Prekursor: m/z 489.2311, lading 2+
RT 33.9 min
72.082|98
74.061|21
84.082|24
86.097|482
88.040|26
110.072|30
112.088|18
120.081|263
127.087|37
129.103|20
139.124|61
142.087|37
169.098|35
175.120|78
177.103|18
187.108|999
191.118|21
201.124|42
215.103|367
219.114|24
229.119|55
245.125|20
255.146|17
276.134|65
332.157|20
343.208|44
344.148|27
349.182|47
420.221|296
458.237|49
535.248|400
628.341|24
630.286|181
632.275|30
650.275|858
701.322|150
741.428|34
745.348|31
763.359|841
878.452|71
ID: DVIDDASSR (prob. 0.99)
Modifications: none; Molecular formula: C38H64N12O18; Calculated monoisotopic mass: 976.4462 Da; Precursor mass error: +1.5 ppm; Intensity explained: 79%; Bonds covered: 6 of 8; Protein: All trans-polyprenyl-diphosphate synthase PDSS1 (PDSS1, Q5T2R2); Observed mass: 976.448 Da
Peaks accounted for: 175.120 -> y1 +R, 349.182 -> y3 +SS, 420.221 -> y4 +A, 535.248 -> y5 +D, 650.275 -> y6 +D, 763.359 -> y7 +I, 215.103 -> b2 +DV, 245.125 -> y2-NH3, 332.157 -> y3-NH3, 745.348 -> y7-H2O, 88.040 -> a1, 187.108 -> a2, 201.124 -> internal ID-CO, 229.119 -> internal ID, 344.148 -> internal IDD, 72.082 -> Imm-V, 86.097 -> Imm-L/I, 112.088 -> Imm-R-NH3

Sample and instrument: The sample comes from Homo sapiens. Recorded for this sample: extract: MHC class I immunoprecipitated peptides. Peptides analyzed as is, no protease digest. Instrument: orbitrap.